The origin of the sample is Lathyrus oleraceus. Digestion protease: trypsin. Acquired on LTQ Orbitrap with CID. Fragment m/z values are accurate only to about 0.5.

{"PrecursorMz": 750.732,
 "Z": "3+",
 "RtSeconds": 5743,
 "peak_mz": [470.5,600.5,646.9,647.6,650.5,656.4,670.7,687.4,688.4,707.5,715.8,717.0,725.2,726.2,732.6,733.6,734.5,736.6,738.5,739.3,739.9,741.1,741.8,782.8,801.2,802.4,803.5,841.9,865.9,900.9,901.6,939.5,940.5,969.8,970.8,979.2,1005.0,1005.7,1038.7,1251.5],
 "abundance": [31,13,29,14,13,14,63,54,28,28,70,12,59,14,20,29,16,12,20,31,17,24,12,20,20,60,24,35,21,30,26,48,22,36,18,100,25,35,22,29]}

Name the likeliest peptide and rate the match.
{"LQAHAEKVFGMVHDSAIQLR": "very strong, 99%"}

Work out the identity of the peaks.
y5 = 600.5, y6 = 687.4, y7 = 802.4, y8 = 939.5, y8++ = 470.5, y14++ = 801.2, y15++ = 865.9, y16++ = 900.9, y17++ = 969.8, y17+++ = 646.9, y18++ = 1005.0, y18+++ = 670.7, b6 = 650.5, b12++ = 656.4, b13++ = 725.2, b14++ = 782.8, b12-H2O++ = 647.6, y9 or b19++ = 1038.7, y6 13C = 688.4, y7 13C = 803.5, y8 13C = 940.5

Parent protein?
Leghemoglobin Lb120-1 (O80405, Pisum sativum), residues 58 to 77; the same sequence is also encoded elsewhere (other genes: 3).